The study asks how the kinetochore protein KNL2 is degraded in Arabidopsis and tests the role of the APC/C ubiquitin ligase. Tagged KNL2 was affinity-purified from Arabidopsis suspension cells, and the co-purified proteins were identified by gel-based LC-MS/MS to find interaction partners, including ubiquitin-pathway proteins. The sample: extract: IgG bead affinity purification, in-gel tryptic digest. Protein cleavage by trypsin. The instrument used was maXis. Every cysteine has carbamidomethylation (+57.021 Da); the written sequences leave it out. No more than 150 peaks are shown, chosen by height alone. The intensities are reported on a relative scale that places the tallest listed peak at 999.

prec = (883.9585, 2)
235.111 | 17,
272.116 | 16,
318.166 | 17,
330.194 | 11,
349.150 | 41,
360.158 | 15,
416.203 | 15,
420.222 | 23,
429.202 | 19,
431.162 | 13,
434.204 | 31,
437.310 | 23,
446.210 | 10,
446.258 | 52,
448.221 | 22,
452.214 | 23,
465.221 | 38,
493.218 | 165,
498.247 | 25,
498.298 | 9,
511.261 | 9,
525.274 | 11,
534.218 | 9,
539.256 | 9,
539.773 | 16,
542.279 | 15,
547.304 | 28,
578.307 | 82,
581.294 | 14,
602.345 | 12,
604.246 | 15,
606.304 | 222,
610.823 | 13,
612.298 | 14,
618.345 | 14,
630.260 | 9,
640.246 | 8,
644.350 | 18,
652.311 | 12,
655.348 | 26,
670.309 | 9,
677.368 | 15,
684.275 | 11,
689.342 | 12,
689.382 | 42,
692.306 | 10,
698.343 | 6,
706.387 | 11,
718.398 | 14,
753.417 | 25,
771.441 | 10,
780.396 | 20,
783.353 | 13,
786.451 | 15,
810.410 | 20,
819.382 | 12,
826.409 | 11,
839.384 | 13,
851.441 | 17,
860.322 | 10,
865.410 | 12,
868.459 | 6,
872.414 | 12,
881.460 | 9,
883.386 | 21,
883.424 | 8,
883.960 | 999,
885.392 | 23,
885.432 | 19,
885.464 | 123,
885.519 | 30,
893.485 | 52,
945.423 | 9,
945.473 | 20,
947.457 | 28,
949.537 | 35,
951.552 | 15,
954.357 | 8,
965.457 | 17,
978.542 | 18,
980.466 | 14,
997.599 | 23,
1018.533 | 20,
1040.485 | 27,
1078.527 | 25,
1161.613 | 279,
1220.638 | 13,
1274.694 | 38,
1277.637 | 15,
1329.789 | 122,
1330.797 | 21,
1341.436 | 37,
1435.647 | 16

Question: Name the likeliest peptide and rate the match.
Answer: (-17.03)-QPFHLPDFIAATGIEK (0.99)

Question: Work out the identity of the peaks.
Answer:
ion	m/z
internal PDF	360.158
y4	446.258
a4	465.221
b4	493.218
b9²⁺	539.773
y5	547.304
a5	578.307
b5	606.304
y6	618.345
y7	689.382
y13²⁺	706.387
p²⁺	883.960
b8-H2O	947.457
y9	949.537
b8	965.457
b9	1078.527
y11	1161.613
y12	1274.694